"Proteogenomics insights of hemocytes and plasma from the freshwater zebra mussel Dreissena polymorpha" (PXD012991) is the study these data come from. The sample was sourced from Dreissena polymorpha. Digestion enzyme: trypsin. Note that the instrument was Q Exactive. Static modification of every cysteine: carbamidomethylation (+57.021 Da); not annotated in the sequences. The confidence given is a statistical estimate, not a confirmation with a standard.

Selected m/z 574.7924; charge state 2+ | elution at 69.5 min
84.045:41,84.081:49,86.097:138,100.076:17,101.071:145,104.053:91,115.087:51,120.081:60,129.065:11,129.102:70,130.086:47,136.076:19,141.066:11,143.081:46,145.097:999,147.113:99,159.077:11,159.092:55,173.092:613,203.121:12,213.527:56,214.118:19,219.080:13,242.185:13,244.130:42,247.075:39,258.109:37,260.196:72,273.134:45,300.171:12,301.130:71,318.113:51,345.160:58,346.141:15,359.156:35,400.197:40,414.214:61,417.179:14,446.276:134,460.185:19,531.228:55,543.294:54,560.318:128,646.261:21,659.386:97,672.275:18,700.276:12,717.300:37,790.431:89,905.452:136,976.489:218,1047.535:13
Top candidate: TAADMVNWLK
Confidence in the match: high, 99%
Formula: C51H81N13O15S
Calculated monoisotopic mass: 1147.5696 Da
Error: +0.6 ppm
Share of listed intensity explained: 88%
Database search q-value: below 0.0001
From protein: Protein disulfide-isomerase (DPMN_032325, A0A9D4M3R1)
Protein positions: 118-127
Observed mass: 1147.570 Da
Order not shown by the fragments: none
Matched peaks: y(1) = 147.113, y(2) = 260.196, y(3) = 446.276, y(4) = 560.318, y(5) = 659.386, y(6) = 790.431, y(7) = 905.452, y(8) = 976.489, y(9) = 1047.535, b(2) = 173.092, b(3) = 244.130, b(4) = 359.156, y(1)-H2O = 129.102, y(1)-NH3 = 130.086, y(2)-H2O = 242.185, y(4)-NH3 = 543.294, a(2) = 145.097, int(AA-CO) = 115.087, int(AA) = 143.081, int(VN) = 214.118, int(DM-CO) = 219.080, int(DM) = 247.075, int(AAD) = 258.109, int(NW-CO) = 273.134, int(WL) = 300.171, int(NW) = 301.130, int(ADM) = 318.113, int(MVN) = 345.160, int(DMV) = 346.141, int(VNW) = 400.197, int(NWL) = 414.214, int(ADMV) = 417.179, int(DMVN) = 460.185, imm. K-NH3 = 84.081, imm. L/I = 86.097, imm. M = 104.053, imm. W = 159.092